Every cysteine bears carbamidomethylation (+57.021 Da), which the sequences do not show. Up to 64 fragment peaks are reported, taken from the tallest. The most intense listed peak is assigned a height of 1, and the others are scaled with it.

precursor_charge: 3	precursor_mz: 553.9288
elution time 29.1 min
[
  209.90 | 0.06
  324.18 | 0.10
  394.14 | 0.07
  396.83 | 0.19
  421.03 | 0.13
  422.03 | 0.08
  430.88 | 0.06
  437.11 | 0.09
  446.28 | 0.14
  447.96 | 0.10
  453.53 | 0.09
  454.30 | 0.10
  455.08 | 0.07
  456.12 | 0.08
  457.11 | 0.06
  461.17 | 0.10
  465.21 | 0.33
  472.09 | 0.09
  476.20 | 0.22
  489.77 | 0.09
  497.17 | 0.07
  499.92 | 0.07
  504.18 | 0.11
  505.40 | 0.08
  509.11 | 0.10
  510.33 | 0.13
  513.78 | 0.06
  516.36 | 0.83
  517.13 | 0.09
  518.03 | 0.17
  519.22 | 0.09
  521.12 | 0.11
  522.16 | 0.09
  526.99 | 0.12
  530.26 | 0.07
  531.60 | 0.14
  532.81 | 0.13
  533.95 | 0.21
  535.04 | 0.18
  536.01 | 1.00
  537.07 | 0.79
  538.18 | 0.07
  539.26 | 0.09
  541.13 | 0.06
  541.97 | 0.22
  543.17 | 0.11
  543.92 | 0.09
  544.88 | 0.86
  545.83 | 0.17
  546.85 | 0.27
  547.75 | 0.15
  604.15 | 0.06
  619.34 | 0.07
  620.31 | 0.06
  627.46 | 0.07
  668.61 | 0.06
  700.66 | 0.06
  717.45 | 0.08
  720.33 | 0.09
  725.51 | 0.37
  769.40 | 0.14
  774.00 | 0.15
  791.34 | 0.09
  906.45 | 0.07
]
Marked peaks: y15+++ (516.36), y14++ (725.51), y13+++ (465.21), y9++ (546.85), b9++ (396.83), y15++ (774.00), y6+ (769.40), b11++ (489.77), y12++ (668.61), y10++ (604.15)
Proposed sequence: LPGGGADSHVSYTQDR [0.90]
Mods: none
Error: -0.2 ppm
Matched intensity: 24%
Backbone bonds with an ion: 9 of 15
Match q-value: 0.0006

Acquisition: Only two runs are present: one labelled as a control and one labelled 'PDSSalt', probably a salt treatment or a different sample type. The digesting enzyme was trypsin. Fragmentation technique: CID. Fragment tolerance: 0.5 m/z.